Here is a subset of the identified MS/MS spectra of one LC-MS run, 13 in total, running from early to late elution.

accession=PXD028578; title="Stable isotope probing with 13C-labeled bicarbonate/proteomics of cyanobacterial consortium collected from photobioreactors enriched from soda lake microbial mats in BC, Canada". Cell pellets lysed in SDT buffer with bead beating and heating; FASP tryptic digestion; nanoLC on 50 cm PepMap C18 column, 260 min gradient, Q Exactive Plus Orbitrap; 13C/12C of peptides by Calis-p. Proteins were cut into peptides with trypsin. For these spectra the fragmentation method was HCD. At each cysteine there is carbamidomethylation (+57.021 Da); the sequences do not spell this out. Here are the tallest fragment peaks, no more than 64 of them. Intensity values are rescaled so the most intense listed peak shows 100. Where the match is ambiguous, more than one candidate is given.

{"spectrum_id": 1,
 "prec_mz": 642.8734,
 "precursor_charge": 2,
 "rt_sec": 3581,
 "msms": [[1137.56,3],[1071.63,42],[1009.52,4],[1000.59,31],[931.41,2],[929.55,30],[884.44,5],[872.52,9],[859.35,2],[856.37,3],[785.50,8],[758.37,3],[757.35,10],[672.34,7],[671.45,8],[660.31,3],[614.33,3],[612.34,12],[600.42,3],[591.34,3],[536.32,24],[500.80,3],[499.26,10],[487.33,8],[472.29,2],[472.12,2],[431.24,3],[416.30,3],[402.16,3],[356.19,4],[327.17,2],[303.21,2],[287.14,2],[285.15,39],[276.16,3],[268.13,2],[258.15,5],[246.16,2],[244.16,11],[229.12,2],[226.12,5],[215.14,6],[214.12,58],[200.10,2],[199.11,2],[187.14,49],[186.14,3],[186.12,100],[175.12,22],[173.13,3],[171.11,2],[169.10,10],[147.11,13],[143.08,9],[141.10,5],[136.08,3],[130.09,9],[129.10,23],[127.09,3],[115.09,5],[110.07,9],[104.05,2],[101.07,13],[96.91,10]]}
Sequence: NVAAGSNAIALKR
Confidence: 99%
Identified fragments: 186.12 (a2), 214.12 (b2), 1071.63 (y11), 285.15 (b3), 1000.59 (y10), 929.55 (y9), 536.32 (y11²⁺), 175.12 (y1), 143.08 (internal-AA), 872.52 (y8), 487.33 (y4), 671.45 (y6), 785.50 (y7), 115.09 (internal-AA-CO), 356.19 (b4), 500.80 (y10²⁺), 600.42 (y5), 416.30 (y3), 200.10 (internal-AAG), 268.13 (b3-NH3), 303.21 (y2), 171.11 (internal-VA)

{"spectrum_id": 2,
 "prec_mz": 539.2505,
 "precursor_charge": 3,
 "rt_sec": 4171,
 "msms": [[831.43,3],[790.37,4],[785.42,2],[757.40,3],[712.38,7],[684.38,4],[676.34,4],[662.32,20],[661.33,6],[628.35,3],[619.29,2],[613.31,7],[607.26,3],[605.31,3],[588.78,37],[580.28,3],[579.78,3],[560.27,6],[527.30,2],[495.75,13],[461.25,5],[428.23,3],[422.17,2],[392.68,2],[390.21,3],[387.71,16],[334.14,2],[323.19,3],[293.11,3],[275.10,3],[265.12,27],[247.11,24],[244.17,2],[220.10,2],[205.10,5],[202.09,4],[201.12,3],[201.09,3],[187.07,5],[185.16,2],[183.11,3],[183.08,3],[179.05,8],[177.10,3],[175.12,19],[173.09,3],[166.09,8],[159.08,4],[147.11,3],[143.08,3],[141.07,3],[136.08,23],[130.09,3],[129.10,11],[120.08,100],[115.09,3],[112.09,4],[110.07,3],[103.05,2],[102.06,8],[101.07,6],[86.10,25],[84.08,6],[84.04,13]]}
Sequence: EYFGETDETVNRR
Confidence: 99%
Identified fragments: 120.08 (immonium F), 588.78 (y10²⁺), 265.12 (a2), 136.08 (immonium Y), 662.32 (y11²⁺), 175.12 (y1), 387.71 (y6²⁺), 495.75 (y8²⁺), 84.04 (immonium E-H2O), 102.06 (a1), 560.27 (y9²⁺), 187.07 (internal-GE), 205.10 (internal-FG), 112.09 (immonium R-NH3), 159.08 (internal-GE-CO), 323.19 (y5²⁺), 428.23 (y3-NH3), 580.28 (y10-H2O²⁺+i), 579.78 (y10-H2O²⁺), 177.10 (internal-FG-CO), 293.11 (b2), 275.10 (b2-H2O), 628.35 (y5-NH3), 201.12 (internal-TV), 183.11 (internal-TV-H2O), 757.40 (y6-NH3), 422.17 (b3-H2O), 334.14 (internal-FGE), 527.30 (y4-NH3)

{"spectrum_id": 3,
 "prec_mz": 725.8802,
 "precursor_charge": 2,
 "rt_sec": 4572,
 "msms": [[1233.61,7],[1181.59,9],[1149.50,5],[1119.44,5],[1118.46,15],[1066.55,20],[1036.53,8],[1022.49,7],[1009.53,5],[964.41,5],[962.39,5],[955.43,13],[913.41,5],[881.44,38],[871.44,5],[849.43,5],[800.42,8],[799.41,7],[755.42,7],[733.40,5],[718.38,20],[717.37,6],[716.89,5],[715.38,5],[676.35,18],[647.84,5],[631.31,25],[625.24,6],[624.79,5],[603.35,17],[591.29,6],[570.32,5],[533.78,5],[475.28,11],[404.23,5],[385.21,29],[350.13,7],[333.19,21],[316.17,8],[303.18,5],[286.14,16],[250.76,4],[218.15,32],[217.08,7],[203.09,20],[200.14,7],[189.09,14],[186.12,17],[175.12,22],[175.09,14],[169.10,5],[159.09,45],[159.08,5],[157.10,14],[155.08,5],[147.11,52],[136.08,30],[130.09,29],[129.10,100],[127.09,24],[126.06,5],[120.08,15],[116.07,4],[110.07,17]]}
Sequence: VGLDGKYDQSGLAK
Confidence: 99%
Identified fragments: 129.10 (a2), 147.11 (y1), 881.44 (y8), 218.15 (y2), 136.08 (immonium Y), 385.21 (b4), 130.09 (y1-NH3), 1066.55 (y10), 718.38 (y7), 676.35 (y13²⁺), 186.12 (internal-GK), 603.35 (y6), 286.14 (internal-GLD), 157.10 (b2), 475.28 (y5), 1181.59 (y11), 1233.61 (b12), 200.14 (y2-H2O), 717.37 (prec-NH3²⁺), 591.29 (y11²⁺), 570.32 (b6), 1009.53 (y9), 533.78 (y10²⁺), 716.89 (prec-H2O²⁺), 647.84 (y12²⁺), 733.40 (b7), 715.38 (b7-H2O)

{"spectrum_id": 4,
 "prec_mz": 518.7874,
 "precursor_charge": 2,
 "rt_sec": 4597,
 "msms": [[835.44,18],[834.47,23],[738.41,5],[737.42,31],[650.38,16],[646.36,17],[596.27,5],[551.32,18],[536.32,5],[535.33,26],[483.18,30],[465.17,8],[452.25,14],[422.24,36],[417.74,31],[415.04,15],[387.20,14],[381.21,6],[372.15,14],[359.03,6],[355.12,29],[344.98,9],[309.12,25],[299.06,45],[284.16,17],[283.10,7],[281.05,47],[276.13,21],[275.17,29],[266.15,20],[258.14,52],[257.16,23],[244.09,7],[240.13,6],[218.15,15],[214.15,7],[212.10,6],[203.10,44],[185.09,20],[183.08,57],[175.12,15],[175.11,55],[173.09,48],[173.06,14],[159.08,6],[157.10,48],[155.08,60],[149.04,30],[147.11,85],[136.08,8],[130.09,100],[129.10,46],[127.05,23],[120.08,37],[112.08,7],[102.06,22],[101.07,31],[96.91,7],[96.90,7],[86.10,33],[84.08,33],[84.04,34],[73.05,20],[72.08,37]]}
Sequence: TTPSVVAYAK
Confidence: 99%
Identified fragments: 130.09 (y1-NH3), 147.11 (y1), 175.11 (a2), 129.10 (y1-H2O), 203.10 (b2), 72.08 (immonium V), 84.08 (immonium K-NH3), 417.74 (y8²⁺), 737.42 (y7), 834.47 (y8), 266.15 (internal-PSV-H2O), 185.09 (b2-H2O), 551.32 (y5), 284.16 (internal-PSV), 218.15 (y2), 452.25 (y4), 136.08 (immonium Y), 381.21 (y3)

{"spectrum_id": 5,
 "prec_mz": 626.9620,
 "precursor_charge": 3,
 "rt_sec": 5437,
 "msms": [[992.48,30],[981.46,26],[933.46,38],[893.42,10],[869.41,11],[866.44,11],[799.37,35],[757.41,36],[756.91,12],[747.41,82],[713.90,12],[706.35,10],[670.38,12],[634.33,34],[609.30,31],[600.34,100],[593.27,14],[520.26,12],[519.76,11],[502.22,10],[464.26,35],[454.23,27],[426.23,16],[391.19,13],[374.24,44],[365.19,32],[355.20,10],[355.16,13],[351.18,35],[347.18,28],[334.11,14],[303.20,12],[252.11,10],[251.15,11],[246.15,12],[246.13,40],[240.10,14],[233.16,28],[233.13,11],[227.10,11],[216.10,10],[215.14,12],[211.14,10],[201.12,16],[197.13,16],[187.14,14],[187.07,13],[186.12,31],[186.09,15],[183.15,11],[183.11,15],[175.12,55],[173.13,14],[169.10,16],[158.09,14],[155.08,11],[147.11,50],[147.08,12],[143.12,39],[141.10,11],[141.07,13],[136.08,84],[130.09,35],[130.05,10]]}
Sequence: NVHISTM[Oxidation]M[Oxidation]GEFPEAGVK
Confidence: 99%
Identified fragments: 600.34 (y6), 747.41 (y7), 147.11 (y1), 374.24 (y4), 933.46 (y9), 351.18 (b3), 799.37 (b7), 464.26 (b4), 130.09 (y1-NH3), 634.33 (b6-H2O), 186.12 (a2), 454.23 (internal-PEAGV), 334.11 (internal-M[Oxidation]GE), 355.16 (internal-PEAG), 391.19 (b7-H2O²⁺), 303.20 (y3), 502.22 (b9²⁺)

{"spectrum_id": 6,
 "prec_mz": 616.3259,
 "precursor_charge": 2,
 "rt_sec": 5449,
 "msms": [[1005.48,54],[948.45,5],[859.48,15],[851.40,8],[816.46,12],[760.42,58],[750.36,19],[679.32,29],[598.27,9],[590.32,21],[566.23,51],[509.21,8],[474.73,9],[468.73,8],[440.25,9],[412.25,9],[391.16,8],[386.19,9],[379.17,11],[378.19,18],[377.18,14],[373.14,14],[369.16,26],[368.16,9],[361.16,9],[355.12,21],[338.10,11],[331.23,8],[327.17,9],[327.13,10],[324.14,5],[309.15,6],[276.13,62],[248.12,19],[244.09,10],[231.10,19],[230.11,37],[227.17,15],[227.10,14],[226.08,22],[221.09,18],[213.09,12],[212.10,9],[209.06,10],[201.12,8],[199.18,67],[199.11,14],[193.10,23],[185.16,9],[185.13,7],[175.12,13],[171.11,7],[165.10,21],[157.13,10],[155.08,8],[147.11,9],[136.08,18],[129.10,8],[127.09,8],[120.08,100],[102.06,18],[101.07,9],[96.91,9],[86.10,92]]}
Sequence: IIGPTAIGSSCR
Confidence: 99%
Identified fragments: 86.10 (immonium L/I), 199.18 (a2), 1005.48 (y10), 566.23 (y5), 679.32 (y6), 750.36 (y7), 227.17 (b2), 175.12 (y1), 440.25 (internal-PTAIG), 474.73 (y9²⁺), 327.17 (internal-GPTA), 851.40 (y8), 509.21 (y4), 948.45 (y9)

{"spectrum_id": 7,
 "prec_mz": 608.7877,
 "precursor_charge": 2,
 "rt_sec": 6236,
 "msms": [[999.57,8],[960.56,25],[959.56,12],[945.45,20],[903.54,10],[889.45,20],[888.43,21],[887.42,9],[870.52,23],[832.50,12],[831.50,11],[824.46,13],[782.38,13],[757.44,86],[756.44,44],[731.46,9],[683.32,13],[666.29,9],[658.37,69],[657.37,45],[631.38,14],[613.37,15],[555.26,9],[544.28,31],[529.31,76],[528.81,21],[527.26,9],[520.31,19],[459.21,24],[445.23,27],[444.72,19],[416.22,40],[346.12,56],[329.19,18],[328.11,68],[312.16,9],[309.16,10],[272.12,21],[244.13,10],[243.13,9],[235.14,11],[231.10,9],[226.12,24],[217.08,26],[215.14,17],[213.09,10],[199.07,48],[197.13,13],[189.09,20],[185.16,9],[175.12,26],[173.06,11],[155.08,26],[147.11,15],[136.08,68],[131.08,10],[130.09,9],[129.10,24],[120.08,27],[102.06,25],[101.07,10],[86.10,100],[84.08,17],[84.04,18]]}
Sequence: DGVYVQMNYK
Confidence: 90%
Identified fragments: 136.08 (immonium Y), 129.10 (y1-H2O), 272.12 (b3), 945.45 (y7), 84.04 (immonium Q-NH3), 84.08 (immonium K-NH3), 147.11 (y1), 683.32 (y5), 173.06 (b2), 244.13 (a3), 101.07 (immonium Q), 555.26 (y4), 666.29 (y5-NH3), 130.09 (y1-NH3)

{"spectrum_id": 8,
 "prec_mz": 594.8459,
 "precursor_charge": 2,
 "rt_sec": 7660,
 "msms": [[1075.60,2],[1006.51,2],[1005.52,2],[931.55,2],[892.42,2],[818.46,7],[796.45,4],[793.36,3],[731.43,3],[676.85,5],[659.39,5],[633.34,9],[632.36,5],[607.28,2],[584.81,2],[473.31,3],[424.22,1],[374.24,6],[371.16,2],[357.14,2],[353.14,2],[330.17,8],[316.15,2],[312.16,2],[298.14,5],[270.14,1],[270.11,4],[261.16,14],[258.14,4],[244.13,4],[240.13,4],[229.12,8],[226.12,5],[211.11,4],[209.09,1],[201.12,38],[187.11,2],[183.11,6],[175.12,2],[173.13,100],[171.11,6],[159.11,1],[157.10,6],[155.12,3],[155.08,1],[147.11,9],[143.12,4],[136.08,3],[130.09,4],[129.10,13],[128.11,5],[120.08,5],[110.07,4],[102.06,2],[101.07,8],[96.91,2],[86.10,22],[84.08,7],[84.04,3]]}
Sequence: IGSLSVASDLVK
Confidence: 99%
Identified fragments: 86.10 (immonium L/I), 129.10 (y1-H2O), 147.11 (y1), 84.08 (immonium K-NH3), 818.46 (y8), 171.11 (b2), 632.36 (y6), 258.14 (b3), 130.09 (y1-NH3), 143.12 (a2), 240.13 (b3-H2O), 731.43 (y7), 1075.60 (y11), 931.55 (y9)

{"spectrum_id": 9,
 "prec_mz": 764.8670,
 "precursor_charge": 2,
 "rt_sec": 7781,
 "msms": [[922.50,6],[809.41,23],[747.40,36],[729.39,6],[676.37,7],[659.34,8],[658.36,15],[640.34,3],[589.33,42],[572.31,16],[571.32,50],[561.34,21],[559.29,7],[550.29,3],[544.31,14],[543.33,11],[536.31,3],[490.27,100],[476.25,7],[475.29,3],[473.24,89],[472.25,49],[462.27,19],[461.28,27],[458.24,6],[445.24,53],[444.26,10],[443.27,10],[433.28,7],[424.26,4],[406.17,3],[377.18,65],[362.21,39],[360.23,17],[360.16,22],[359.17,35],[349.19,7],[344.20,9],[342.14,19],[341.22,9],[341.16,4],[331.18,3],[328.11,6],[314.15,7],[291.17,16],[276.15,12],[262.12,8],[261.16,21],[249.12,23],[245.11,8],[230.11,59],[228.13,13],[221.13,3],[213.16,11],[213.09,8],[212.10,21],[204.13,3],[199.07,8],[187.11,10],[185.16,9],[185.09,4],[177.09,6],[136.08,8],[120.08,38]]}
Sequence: ESEFNIGYNAISGK
Confidence: 85%
Identified fragments: 571.32 (y6-H2O), 589.33 (y6), 120.08 (immonium F), 809.41 (y8), 572.31 (y6-NH3), 291.17 (y3), 187.11 (y2-NH3), 136.08 (immonium Y), 199.07 (b2-H2O), 328.11 (b3-H2O), 922.50 (y9), 475.29 (y5), 204.13 (y2)

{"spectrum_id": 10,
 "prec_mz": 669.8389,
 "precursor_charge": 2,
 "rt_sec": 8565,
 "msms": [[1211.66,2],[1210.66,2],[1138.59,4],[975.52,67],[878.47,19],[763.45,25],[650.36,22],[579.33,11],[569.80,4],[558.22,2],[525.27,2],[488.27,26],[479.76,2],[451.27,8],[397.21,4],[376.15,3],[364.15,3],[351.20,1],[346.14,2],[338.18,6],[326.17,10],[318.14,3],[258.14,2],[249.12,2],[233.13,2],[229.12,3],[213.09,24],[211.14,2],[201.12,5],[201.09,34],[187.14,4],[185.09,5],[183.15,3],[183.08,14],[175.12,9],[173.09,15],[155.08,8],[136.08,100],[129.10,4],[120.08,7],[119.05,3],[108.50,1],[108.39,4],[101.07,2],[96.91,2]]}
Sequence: EAYPDLAQLYR
Confidence: 99%
Identified fragments: 136.08 (immonium Y), 975.52 (y8), 201.09 (b2), 488.27 (y8²⁺), 763.45 (y6), 213.09 (internal-PD), 650.36 (y5), 878.47 (y7), 173.09 (a2), 183.08 (b2-H2O), 579.33 (y4), 326.17 (internal-PDL), 175.12 (y1), 451.27 (y3), 338.18 (y2), 201.12 (internal-DL-CO), 185.09 (internal-PD-CO), 1138.59 (y9), 569.80 (y9²⁺), 397.21 (internal-PDLA), 376.15 (internal-YPD), 364.15 (b3), 229.12 (internal-DL), 346.14 (b3-H2O), 525.27 (internal-PDLAQ), 101.07 (immonium Q), 558.22 (b5-H2O), 479.76 (y8-NH3²⁺)

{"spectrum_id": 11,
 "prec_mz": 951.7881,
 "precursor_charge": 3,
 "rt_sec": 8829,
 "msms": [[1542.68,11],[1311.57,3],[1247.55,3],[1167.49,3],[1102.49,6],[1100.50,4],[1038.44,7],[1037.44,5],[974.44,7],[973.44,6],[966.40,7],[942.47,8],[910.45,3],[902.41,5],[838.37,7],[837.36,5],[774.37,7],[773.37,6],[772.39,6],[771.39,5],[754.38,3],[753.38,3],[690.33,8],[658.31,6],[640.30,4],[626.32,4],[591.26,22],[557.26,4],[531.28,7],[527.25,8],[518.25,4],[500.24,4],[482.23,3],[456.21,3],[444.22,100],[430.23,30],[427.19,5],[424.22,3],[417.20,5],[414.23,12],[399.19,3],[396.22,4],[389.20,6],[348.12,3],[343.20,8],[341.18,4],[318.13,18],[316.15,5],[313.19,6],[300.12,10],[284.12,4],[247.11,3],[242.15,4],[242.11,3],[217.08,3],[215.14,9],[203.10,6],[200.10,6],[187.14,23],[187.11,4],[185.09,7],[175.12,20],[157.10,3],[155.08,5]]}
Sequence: TLQAIQYVQEHPDEVCPAGWTPGEK
Confidence: 90%
Identified fragments: 430.23 (y4), 187.14 (a2), 414.23 (b4), 1542.68 (y14), 215.14 (b2), 343.20 (b3), 942.47 (y9), 531.28 (y5), 774.37 (y7), 313.19 (internal-LQA), 1102.49 (y10), 316.15 (y3-NH3), 284.12 (internal-PGE), 396.22 (b4-H2O)

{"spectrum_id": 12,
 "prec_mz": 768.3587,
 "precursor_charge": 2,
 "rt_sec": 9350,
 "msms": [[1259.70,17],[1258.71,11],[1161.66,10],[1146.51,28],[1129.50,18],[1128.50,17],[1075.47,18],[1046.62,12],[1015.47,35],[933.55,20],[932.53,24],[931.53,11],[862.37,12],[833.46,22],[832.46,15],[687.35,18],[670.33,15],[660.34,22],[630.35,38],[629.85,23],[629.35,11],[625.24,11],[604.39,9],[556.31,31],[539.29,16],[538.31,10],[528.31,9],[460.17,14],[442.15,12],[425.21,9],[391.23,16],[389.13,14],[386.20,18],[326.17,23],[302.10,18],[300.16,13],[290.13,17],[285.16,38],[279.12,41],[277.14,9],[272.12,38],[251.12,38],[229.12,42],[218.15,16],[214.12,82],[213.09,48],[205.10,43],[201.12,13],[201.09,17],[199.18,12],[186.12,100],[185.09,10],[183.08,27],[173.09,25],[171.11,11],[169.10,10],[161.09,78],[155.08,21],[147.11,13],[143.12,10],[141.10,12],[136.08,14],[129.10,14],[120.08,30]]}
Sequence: MFIEPEEPGDPFK
Confidence: 90%
Identified fragments: 279.12 (b2), 251.12 (a2), 1015.47 (y9), 120.08 (immonium F), 660.34 (y6), 391.23 (y3), 129.10 (y1-H2O), 147.11 (y1)

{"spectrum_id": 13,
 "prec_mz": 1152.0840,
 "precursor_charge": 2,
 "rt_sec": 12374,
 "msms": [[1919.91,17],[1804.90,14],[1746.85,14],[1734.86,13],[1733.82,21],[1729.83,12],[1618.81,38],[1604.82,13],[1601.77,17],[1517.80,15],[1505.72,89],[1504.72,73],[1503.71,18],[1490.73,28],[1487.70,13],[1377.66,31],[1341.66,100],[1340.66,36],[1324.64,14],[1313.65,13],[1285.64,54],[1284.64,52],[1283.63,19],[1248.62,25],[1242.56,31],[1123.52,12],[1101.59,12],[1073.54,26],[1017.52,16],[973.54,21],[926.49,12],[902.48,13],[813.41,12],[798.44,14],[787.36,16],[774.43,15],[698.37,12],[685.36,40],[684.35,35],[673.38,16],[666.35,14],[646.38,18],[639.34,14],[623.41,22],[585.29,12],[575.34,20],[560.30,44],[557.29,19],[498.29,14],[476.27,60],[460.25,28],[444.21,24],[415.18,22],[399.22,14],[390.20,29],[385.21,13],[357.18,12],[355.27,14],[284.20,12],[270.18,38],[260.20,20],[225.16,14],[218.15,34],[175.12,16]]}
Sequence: LDSQLQQLEM[Oxidation]QAQQAVSELK
Confidence: 98%
Identified fragments: 476.27 (y4), 685.36 (b6), 1618.81 (y14), 1377.66 (y12), 1490.73 (y13), 1248.62 (y11), 444.21 (b4), 973.54 (y9), 260.20 (y2), 575.34 (y5), 557.29 (b5), 646.38 (y6), 1601.77 (y14-NH3), 774.43 (y7), 1746.85 (y15), 902.48 (y8), 1101.59 (y10), 813.41 (b7), 926.49 (b8), 1729.83 (y15-NH3)